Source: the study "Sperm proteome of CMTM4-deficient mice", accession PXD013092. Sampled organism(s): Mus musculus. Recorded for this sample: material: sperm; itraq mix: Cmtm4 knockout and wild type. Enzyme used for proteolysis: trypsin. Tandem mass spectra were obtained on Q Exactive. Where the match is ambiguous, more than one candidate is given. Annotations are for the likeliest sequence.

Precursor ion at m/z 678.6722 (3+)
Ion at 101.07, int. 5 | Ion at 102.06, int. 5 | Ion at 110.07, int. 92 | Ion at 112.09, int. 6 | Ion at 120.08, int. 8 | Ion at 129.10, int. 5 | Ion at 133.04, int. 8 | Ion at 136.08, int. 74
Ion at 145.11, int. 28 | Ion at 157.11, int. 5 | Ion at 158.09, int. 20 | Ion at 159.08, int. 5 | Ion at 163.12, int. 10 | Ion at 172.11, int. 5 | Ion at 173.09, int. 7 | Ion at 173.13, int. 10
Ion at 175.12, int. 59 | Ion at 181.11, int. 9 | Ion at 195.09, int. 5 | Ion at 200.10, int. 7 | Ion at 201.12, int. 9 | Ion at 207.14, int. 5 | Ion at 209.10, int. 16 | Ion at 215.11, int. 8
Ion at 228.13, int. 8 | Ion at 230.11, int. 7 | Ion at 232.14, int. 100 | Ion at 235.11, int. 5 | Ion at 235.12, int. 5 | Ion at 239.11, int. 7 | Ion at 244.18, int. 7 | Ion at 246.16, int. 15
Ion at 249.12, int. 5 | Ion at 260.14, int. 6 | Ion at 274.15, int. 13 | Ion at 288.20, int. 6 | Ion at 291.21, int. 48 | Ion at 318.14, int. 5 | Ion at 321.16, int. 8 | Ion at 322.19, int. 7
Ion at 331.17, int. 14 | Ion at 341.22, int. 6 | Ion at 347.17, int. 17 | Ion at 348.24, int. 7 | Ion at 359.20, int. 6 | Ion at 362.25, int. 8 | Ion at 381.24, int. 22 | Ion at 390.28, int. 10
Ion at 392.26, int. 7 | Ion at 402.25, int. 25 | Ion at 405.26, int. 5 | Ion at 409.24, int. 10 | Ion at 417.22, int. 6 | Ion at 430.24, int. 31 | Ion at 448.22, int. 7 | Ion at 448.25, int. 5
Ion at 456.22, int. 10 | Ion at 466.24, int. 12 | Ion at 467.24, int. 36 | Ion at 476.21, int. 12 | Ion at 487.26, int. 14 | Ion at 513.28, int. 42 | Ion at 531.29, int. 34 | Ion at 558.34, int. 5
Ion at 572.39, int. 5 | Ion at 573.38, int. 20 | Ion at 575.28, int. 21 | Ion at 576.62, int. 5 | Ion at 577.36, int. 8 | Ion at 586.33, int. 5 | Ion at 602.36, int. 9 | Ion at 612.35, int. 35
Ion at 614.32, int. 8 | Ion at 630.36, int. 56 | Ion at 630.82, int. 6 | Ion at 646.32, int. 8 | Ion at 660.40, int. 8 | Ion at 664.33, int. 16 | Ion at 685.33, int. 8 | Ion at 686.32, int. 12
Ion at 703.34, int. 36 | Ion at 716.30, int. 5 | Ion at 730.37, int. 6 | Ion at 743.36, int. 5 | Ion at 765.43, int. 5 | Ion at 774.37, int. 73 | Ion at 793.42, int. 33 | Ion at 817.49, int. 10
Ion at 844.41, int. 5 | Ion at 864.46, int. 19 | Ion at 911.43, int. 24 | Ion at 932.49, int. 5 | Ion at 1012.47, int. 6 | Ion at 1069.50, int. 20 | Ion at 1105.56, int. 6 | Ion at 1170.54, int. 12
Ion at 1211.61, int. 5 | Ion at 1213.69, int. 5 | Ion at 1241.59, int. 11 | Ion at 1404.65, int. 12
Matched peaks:
m/z 175.12: y1
m/z 232.14: y2
m/z 347.17: y3
m/z 476.21: y4
m/z 575.28: y5
m/z 703.34: y6
m/z 774.37: y7
m/z 911.43: y8
m/z 456.22: y8^2
m/z 1012.47: y9
m/z 1069.50: y10
m/z 1170.54: y11
m/z 1241.59: y12
m/z 1404.65: y13
m/z 274.15: b1
m/z 331.17: b2
m/z 430.24: b3
m/z 531.29: b4
m/z 630.36: b5
m/z 793.42: b6
m/z 864.46: b7
m/z 630.82: b11^2
m/z 730.37: b13^2
m/z 157.11: y1-18
m/z 158.09: y1-17
m/z 215.11: y2-17
m/z 685.33: y6-18
m/z 743.36: y14-18^2
m/z 513.28: b4-18
m/z 612.35: b5-18
m/z 1105.56: b10-18
m/z 246.16: a1
m/z 402.25: a3
m/z 602.36: a5
m/z 765.43: a6
m/z 159.08: internal TG
m/z 172.11: internal AQ-28
m/z 173.09: internal AT
m/z 173.13: internal VT-28
m/z 181.11: internal HA-28
m/z 200.10: internal AQ
m/z 201.12: internal VT
m/z 209.10: internal HA
m/z 228.13: internal QV
m/z 230.11: internal ATG
m/z 235.11: internal YA
m/z 239.11: internal TH
m/z 101.07: immonium Q
m/z 102.06: immonium E
m/z 110.07: immonium H
m/z 112.09: immonium R-17
m/z 136.08: immonium Y
m/z 145.11: whole tag
Possible sequences:
* (itraq4)-EGVTVYATGTHAQVEDGR: 0.99
Calculated monoisotopic mass: 2032.9936 Da
Explained intensity: 72%
Cleavages seen: 17 of 17
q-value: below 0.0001
Protein match: Pyrroline-5-carboxylate reductase 1, mitochondrial (Pycr1, Q922W5)
Position in protein: 130-147
Taxon: Mus musculus